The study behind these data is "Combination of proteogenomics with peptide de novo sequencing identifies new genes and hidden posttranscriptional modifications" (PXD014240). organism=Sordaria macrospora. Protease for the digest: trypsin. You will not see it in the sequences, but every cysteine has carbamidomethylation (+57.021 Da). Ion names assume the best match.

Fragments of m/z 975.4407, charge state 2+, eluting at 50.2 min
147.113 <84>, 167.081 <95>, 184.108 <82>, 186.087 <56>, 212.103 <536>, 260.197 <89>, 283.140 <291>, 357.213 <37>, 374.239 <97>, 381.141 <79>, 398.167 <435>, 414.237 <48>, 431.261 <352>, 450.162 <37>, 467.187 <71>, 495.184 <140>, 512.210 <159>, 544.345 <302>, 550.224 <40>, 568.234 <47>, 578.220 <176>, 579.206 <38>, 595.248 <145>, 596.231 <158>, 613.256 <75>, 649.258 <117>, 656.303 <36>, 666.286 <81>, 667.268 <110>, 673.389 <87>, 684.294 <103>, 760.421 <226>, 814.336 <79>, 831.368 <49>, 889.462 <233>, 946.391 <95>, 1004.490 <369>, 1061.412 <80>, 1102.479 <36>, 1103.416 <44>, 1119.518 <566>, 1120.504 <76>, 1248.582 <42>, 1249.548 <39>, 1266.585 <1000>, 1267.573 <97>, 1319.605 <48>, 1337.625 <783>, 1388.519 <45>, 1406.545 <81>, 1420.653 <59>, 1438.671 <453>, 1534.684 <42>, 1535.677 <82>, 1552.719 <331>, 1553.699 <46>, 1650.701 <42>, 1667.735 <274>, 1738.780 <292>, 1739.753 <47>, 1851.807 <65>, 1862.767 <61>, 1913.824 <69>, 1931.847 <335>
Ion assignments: {"y1": 147.113, "a2": 184.108, "NA internal": 186.087, "b2": 212.103, "y2": 260.197, "b3": 283.140, "y3-NH3": 357.213, "y3": 374.239, "b4-NH3": 381.141, "b4": 398.167, "y4-NH3": 414.237, "y4": 431.261, "b5-NH3": 495.184, "b5": 512.210, "y5": 544.345, "b6-H2O": 595.248, "b6-NH3": 596.231, "b6": 613.256, "a7": 656.303, "b7-H2O": 666.286, "b7-NH3": 667.268, "y6": 673.389, "b7": 684.294, "y7": 760.421, "b8-NH3": 814.336, "b8": 831.368, "y8": 889.462, "b9": 946.391, "y9": 1004.490, "b10": 1061.412, "y10": 1119.518, "y11-H2O": 1248.582, "y11-NH3": 1249.548, "y11": 1266.585, "y12-H2O": 1319.605, "y12": 1337.625, "b13-H2O": 1388.519, "b13": 1406.545, "y13-H2O": 1420.653, "y13": 1438.671, "y14-NH3": 1535.677, "y14": 1552.719, "y15-NH3": 1650.701, "y15": 1667.735, "y16": 1738.780}
Best match: PNADNTAFDDESELGNLK, confident
Molecular formula: C81H124N22O34
Monoisotopic mass: 1948.8650 Da
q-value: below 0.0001
Source protein: Ubiquitin-activating enzyme E1 1 (SMACR_01774, A0A8S9A3E3)
Taxon: Sordaria macrospora
Measured neutral mass: 1948.867 Da
Order not fixed by the main ion series: P1-N2